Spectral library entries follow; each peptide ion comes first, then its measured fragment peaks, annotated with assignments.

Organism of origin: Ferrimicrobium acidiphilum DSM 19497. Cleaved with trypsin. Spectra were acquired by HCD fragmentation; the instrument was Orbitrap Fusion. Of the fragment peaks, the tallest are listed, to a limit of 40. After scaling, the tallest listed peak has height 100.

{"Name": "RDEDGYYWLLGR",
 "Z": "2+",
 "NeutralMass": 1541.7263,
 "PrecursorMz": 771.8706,
 "masses": [136.075, 175.118, 215.138, 243.133, 259.092, 293.112, 314.692, 372.175, 516.204, 531.324, 628.377, 729.423, 762.864, 763.358, 792.420, 793.426, 858.466, 859.469, 899.353, 1021.529, 1022.535, 1026.536, 1027.534, 1035.541, 1085.440, 1142.564, 1194.608, 1198.515, 1271.620, 1272.642, 1273.665, 1289.672, 1290.671, 1311.604, 1368.616, 1386.626, 1454.729, 1518.774, 1519.779, 1520.782],
 "heights": [37, 16, 33, 30, 8, 8, 24, 19, 45, 19, 100, 35, 8, 72, 12, 15, 29, 32, 13, 19, 27, 13, 60, 17, 10, 10, 8, 13, 13, 12, 8, 17, 29, 8, 8, 14, 9, 8, 23, 28],
 "ann": ["Imm-Y", "y1", "", "", "", "", "", "", "b4", "", "", "", "parent-H2O++", "parent-NH3++", "", "", "", "", "b7", "", "", "", "y8", "", "b8", "y9", "", "b9", "y10", "", "", "", "", "b10", "b11", "y11", "", "", "", ""]}
Conf.: 0.99

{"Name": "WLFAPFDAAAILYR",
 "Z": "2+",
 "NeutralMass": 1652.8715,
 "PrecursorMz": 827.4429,
 "masses": [159.091, 164.405, 185.125, 206.058, 207.232, 255.150, 272.175, 300.170, 327.968, 416.676, 435.831, 447.238, 490.284, 518.276, 568.808, 587.576, 604.831, 623.347, 706.423, 777.464, 892.485, 1039.562, 1040.550, 1066.222, 1136.608, 1207.640, 1310.395, 1354.711, 1355.713],
 "heights": [8, 3, 4, 3, 3, 6, 24, 31, 4, 3, 3, 21, 4, 9, 17, 3, 6, 3, 4, 9, 4, 7, 4, 4, 100, 23, 4, 35, 36],
 "ann": ["Imm-W", "", "", "", "", "", "a2", "b2", "", "", "", "b3", "a4", "b4", "y10++", "", "", "", "y6", "y7", "y8", "y9", "", "", "y10", "y11", "", "y12", "y12 M+1"]}
Conf.: 0.99

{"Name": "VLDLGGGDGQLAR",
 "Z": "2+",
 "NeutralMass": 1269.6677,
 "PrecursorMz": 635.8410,
 "masses": [173.405, 175.119, 185.165, 201.123, 213.160, 229.119, 246.156, 286.140, 328.187, 342.203, 359.240, 385.208, 399.225, 413.276, 415.710, 441.270, 472.251, 487.295, 498.291, 544.321, 586.313, 626.839, 627.333, 659.354, 716.370, 717.384, 773.391, 812.408, 813.384, 830.412, 886.508, 943.495, 945.536, 1040.509, 1041.497, 1058.521, 1171.609],
 "heights": [2, 3, 28, 8, 14, 6, 3, 3, 42, 1, 2, 2, 2, 4, 1, 2, 5, 1, 1, 17, 2, 2, 1, 4, 8, 2, 29, 1, 3, 100, 1, 31, 1, 3, 2, 68, 4],
 "ann": ["", "y1", "a2", "LD-CO internal", "b2", "LD internal", "y2", "DLG internal", "b3", "LDL internal", "y3", "", "LDLG internal", "a4", "y9++", "b4", "y10++", "y4", "b5", "y5", "y12++", "parent-H2O++", "parent-NH3++", "y6", "y7", "", "y8", "y9-H2O", "y9-NH3", "y9", "", "y10", "", "y11-H2O", "y11-NH3", "y11", "y12"]}
Conf.: 0.99

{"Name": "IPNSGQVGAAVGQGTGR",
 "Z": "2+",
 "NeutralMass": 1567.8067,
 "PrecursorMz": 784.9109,
 "masses": [183.149, 211.144, 212.103, 299.135, 325.189, 390.211, 412.219, 469.240, 484.218, 566.256, 575.292, 580.277, 583.287, 597.301, 668.376, 674.360, 679.343, 679.845, 696.371, 711.345, 719.365, 719.862, 728.372, 745.398, 767.393, 775.909, 776.403, 816.434, 824.427, 873.457, 881.459, 895.469, 972.526, 994.534, 1100.580, 1157.606, 1179.613, 1244.642, 1358.682, 1455.721],
 "heights": [4, 4, 3, 3, 3, 5, 5, 2, 7, 2, 19, 3, 6, 12, 5, 11, 2, 6, 15, 2, 5, 10, 100, 15, 3, 15, 30, 10, 3, 60, 3, 6, 25, 8, 10, 18, 3, 15, 23, 2],
 "ann": ["a2", "b2", "PN internal", "PNS internal", "b3", "y4", "b4", "b5", "PNSGQ internal", "", "y6", "b6-NH3", "PNSGQV internal", "b6", "a7", "y7", "b7-NH3", "y15++", "b7", "", "y16-H2O++", "y16-NH3++", "y16++", "y8", "", "parent-H2O++", "parent-NH3++", "y9", "b9", "y10", "", "b10", "y11", "b11", "y12", "y13", "b13", "y14", "y15", ""]}
Conf.: 0.99

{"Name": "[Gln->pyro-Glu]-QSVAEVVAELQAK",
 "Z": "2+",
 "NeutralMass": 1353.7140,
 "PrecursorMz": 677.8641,
 "masses": [127.629, 147.113, 173.384, 195.807, 201.086, 218.150, 223.824, 233.754, 252.135, 270.144, 280.129, 298.139, 300.155, 329.181, 341.182, 346.208, 369.176, 437.471, 459.292, 498.219, 569.290, 570.315, 588.335, 589.329, 597.287, 659.373, 696.355, 758.440, 767.395, 857.509, 986.550, 1018.559, 1057.594],
 "heights": [2, 3, 16, 2, 27, 5, 3, 2, 3, 3, 5, 22, 13, 3, 10, 8, 41, 3, 15, 59, 4, 3, 17, 3, 31, 61, 11, 100, 5, 70, 26, 3, 8],
 "ann": ["", "y1", "", "", "AE internal", "y2", "", "", "", "a3", "b3-H2O", "b3", "VAE internal", "y3-NH3", "a4", "y3", "b4", "", "y4", "b5", "a6", "", "y5", "", "b6", "y6", "b7", "y7", "b8", "y8", "y9", "", "y10"]}
Conf.: 0.99